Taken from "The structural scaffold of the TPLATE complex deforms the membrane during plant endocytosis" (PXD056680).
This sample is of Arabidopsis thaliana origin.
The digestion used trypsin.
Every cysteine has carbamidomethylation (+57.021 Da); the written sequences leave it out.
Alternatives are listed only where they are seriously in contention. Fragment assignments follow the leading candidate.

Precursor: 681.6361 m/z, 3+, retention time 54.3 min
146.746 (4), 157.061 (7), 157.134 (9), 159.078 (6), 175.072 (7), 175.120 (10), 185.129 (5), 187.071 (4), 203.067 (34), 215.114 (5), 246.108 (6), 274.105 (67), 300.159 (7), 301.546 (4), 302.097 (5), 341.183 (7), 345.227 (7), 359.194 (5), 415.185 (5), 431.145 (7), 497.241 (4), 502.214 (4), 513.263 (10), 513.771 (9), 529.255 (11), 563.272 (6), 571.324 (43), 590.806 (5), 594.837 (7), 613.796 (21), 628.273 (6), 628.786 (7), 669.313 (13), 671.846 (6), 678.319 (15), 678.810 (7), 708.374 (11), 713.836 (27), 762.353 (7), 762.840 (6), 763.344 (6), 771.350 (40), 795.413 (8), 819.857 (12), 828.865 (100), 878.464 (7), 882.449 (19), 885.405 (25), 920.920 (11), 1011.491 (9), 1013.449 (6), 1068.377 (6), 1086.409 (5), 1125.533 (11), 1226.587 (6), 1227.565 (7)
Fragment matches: [(175.120, "y1"), (345.227, "y3"), (571.324, "y5"), (795.413, "y7"), (882.449, "y8"), (1011.491, "y9"), (1125.533, "y10"), (563.272, "y10^2+"), (1226.587, "y11"), (613.796, "y11^2+"), (678.319, "y12^2+"), (713.836, "y13^2+"), (771.350, "y14^2+"), (828.865, "y15^2+"), (885.405, "y16^2+"), (920.920, "y17^2+"), (203.067, "b2"), (274.105, "b3"), (502.214, "b5"), (497.241, "y9-18^2+"), (669.313, "y12-18^2+"), (762.353, "y14-18^2+"), (762.840, "y14-17^2+"), (819.857, "y15-18^2+"), (175.072, "a2"), (246.108, "a3"), (157.134, "int AL-28"), (159.078, "int DA-28"), (185.129, "int AL"), (187.071, "int DA"), (300.159, "int DAL"), (415.185, "int DALD"), (431.145, "int DDAE"), (763.344, "y14-17^2+ iso1")]
First choice: SDALDDAETNESSHPEGIR (99%)
Precursor error: +2.0 ppm
Explained intensity: 80%
Backbone bonds with an ion: 14 of 18
Observed mass: 2041.886 Da
Peptide ends: one end was not made by the enzyme